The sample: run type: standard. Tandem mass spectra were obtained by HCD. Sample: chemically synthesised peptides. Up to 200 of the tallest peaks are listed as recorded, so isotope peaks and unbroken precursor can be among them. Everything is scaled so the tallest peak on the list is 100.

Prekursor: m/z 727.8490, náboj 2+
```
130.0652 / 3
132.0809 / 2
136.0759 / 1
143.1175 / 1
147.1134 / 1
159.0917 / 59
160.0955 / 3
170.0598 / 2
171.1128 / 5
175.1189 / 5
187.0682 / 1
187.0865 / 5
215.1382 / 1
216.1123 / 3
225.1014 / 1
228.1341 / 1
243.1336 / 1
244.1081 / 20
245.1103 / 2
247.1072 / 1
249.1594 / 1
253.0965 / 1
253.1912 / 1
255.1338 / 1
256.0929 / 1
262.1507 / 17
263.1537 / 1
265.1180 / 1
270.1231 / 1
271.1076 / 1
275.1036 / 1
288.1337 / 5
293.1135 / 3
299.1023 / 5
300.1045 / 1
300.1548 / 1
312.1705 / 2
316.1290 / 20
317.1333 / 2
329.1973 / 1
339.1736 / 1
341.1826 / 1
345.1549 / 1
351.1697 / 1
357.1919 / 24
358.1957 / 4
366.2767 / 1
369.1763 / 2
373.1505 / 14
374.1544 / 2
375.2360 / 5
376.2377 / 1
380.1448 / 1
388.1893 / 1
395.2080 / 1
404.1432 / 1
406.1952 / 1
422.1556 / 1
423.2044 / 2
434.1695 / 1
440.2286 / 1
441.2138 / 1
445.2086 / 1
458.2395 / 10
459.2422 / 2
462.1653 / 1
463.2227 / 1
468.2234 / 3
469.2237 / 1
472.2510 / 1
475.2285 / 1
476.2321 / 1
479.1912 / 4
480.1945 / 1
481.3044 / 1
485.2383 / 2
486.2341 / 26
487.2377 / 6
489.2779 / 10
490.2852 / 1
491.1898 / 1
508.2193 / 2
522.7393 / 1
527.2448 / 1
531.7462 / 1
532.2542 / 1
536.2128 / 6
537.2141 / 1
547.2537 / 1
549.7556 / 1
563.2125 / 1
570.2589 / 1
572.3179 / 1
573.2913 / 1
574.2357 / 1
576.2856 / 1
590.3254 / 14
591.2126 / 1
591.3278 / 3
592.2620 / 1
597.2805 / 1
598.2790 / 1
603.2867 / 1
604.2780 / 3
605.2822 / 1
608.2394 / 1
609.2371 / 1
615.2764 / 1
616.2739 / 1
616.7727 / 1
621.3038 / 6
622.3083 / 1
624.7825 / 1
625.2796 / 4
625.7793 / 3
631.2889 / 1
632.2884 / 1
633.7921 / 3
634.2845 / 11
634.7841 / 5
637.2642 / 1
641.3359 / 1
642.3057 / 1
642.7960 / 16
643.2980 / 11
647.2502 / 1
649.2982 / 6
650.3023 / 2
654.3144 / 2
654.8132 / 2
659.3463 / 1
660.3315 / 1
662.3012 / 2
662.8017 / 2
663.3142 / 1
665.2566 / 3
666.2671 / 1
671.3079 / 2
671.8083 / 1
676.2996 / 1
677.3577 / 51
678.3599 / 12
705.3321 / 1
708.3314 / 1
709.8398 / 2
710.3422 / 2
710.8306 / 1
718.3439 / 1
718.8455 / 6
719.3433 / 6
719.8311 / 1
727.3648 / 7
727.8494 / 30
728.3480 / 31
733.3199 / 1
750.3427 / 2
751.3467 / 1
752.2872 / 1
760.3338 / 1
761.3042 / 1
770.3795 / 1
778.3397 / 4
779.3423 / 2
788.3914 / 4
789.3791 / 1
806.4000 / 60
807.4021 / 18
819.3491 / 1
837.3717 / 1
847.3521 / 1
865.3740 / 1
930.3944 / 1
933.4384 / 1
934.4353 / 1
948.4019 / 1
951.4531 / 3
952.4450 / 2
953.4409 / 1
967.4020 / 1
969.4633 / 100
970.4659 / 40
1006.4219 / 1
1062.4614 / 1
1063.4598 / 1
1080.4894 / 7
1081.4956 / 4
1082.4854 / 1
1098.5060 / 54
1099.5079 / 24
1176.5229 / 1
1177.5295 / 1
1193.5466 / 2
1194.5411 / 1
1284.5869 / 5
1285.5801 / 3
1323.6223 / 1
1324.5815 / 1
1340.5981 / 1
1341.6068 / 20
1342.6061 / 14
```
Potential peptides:
* IGWEYESTNISR (99%)
Modified residues: none | Molecular formula: C64H95N17O22 | Theoretical neutral mass: 1453.6838 Da | Explained intensity: 89% | Bond coverage: 11 of 11 | Residues the ladder does not order: none
Peak assignments: {"969.4633": "y8", "806.4000": "y7", "159.0917": "W immonium", "1098.5060": "y9", "677.3577": "y6", "970.4659": "y8 isotope", "728.3480": "precursor++ isotope", "727.8494": "precursor++", "486.2341": "b4", "1099.5079": "y9 isotope", "357.1919": "b3", "1341.6068": "y11", "244.1081": "internal GW", "316.1290": "internal WE", "807.4021": "y7 isotope", "262.1507": "y2", "642.7960": "y10++", "373.1505": "internal GWE", "590.3254": "y5", "1342.6061": "y11 isotope", "678.3599": "y6 isotope", "634.2845": "y10-NH3++", "643.2980": "y10++ isotope", "458.2395": "a4", "489.2779": "y4", "1080.4894": "y9-H2O", "719.3433": "precursor-H2O++ isotope", "649.2982": "b5", "536.2128": "internal GWEY", "718.8455": "precursor-H2O++", "487.2377": "b4 isotope", "621.3038": "a5", "634.7841": "y10-NH3++ isotope", "375.2360": "y3", "288.1337": "internal WE-CO", "175.1189": "y1", "1284.5869": "y10", "171.1128": "b2", "778.3397": "b6", "1081.4956": "y9-H2O isotope", "479.1912": "internal WEY", "788.3914": "y7-H2O", "358.1957": "b3 isotope", "160.0955": "W immonium isotope", "293.1135": "internal EY", "216.1123": "internal GW-CO", "1285.5801": "y10 isotope", "951.4531": "y8-H2O", "591.3278": "y5 isotope", "633.7921": "y10-H2O++", "468.2234": "b4-H2O", "671.3079": "y11++", "317.1333": "internal WE isotope", "952.4450": "y8-NH3", "374.1544": "internal GWE isotope", "750.3427": "a6", "650.3023": "b5 isotope", "459.2422": "a4 isotope", "245.1103": "internal GW isotope", "1193.5466": "b10", "662.3012": "y11-H2O++", "662.8017": "y11-H2O++ isotope", "779.3423": "b6 isotope", "485.2383": "y8++", "490.2852": "y4 isotope", "608.2394": "internal WEYE", "622.3083": "a5 isotope", "789.3791": "y7-NH3", "1194.5411": "b10 isotope", "265.1180": "internal EY-CO", "329.1973": "a3", "136.0759": "Y immonium", "537.2141": "internal GWEY isotope", "631.2889": "b5-H2O", "143.1175": "a2", "660.3315": "y6-NH3", "671.8083": "y11++ isotope", "422.1556": "internal EYE", "480.1945": "internal WEY isotope", "659.3463": "y6-H2O", "263.1537": "y2 isotope", "1062.4614": "b9-H2O", "865.3740": "b7", "404.1432": "internal EYE-H2O", "760.3338": "b6-H2O", "1324.5815": "y11-NH3", "1063.4598": "b9-H2O isotope", "549.7556": "y9++", "953.4409": "y8-NH3 isotope", "275.1036": "internal EY-H2O", "469.2237": "b4-H2O isotope", "572.3179": "y5-H2O", "751.3467": "a6 isotope", "472.2510": "y4-NH3", "837.3717": "a7", "228.1341": "internal NI", "609.2371": "internal WEYE isotope", "948.4019": "b8-H2O", "376.2377": "y3 isotope", "1177.5295": "b10-NH3 isotope", "1176.5229": "b10-NH3", "380.1448": "internal YES", "632.2884": "b5-H2O isotope"}